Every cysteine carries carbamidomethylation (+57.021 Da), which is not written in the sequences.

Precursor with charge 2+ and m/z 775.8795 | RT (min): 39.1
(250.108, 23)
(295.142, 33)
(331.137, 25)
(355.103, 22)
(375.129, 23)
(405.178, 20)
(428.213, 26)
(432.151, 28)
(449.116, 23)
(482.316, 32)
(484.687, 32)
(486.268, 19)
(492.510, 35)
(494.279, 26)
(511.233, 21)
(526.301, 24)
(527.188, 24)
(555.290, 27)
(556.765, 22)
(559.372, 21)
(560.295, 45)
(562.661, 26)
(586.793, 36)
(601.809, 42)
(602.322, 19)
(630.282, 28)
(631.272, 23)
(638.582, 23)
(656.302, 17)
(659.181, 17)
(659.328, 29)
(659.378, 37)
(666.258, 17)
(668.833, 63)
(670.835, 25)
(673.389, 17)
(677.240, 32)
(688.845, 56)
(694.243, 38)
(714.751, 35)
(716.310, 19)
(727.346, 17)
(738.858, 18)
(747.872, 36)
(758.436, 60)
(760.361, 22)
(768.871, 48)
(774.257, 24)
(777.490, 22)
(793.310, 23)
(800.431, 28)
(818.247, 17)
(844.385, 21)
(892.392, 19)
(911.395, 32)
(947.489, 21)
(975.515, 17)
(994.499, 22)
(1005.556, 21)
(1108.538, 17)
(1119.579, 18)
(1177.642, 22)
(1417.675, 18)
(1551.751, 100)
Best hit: VDCGDFVVVINADK, very strong, 99%
Monoisotopic mass: 1549.7446 Da | Mass error: -0.1 ppm | Bonds covered: 7 of 13
Identified fragments:
- b3, 375.129
- b4, 432.151
- y9-NH3^2+, 494.279
- y5, 560.295
- y6, 659.378
- y12^2+, 668.833
- b6, 694.243
- y7, 758.436
- b7, 793.310
- b8, 892.392
- y10, 1119.579

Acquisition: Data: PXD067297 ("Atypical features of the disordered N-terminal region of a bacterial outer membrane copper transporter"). The sample was taken from Caulobacter vibrioides NA1000. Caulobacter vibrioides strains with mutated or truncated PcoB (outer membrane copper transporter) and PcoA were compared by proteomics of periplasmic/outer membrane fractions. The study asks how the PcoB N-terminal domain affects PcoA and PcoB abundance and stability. Sample details: strain: NA1000; medium: PYE. The digestion used trypsin. Data acquired on timsTOF Pro.